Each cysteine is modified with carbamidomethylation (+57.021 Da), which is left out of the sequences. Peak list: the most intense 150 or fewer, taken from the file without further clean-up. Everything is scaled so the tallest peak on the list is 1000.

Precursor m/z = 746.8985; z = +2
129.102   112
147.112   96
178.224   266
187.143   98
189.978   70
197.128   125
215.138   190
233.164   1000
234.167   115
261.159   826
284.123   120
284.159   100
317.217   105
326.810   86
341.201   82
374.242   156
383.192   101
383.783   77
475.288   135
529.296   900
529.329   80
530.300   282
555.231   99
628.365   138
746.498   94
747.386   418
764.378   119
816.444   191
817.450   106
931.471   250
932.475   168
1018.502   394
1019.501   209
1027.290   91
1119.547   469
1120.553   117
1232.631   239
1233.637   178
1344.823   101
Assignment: FLLTSDSTVPDAVK
Estimated confidence: almost certain
Modified residues: none | Molecular formula: C67H109N15O23 | Theoretical neutral mass: 1491.7821 Da | Precursor mass error: +0.2 ppm | Explained intensity: 82% | Cleavages seen: 10 of 13 | Taxon: Mycolicibacterium smegmatis | Stretches of unproven order: F1-L2, P10-D11, A12-V13
Assigned peaks:
147.112  y(1)
317.217  y(3)
529.296  y(5)
628.365  y(6)
816.444  y(8)
931.471  y(9)
1018.502  y(10)
1119.547  y(11)
1232.631  y(12)
261.159  b(2)
374.242  b(3)
475.288  b(4)
764.378  b(7)
129.102  y(1)-H2O
233.164  a(2)
187.143  LT-CO internal
197.128  VP internal
215.138  LT internal
284.123  PDA internal
383.192  VPDA internal
234.167  a(2) isotope
530.300  y(5) isotope
817.450  y(8) isotope
932.475  y(9) isotope
1019.501  y(10) isotope
1120.553  y(11) isotope
1233.637  y(12) isotope

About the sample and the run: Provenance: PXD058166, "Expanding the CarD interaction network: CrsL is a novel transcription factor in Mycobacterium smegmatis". The specimen is from Mycolicibacterium smegmatis. Conditions of this sample: material: cells; genotype: CarD-FLAG; treatment: anhydrotetracycline induction; dose: 1 ng/mL anhydrotetracycline; time: stationary phase (24 h); medium: Middlebrook 7H9 with 0.2% glycerol and 0.05% Tween 80; extract: anti-FLAG immunoprecipitation eluate. The digesting enzyme was trypsin. How were the spectra acquired? On Orbitrap Fusion Lumos, using HCD.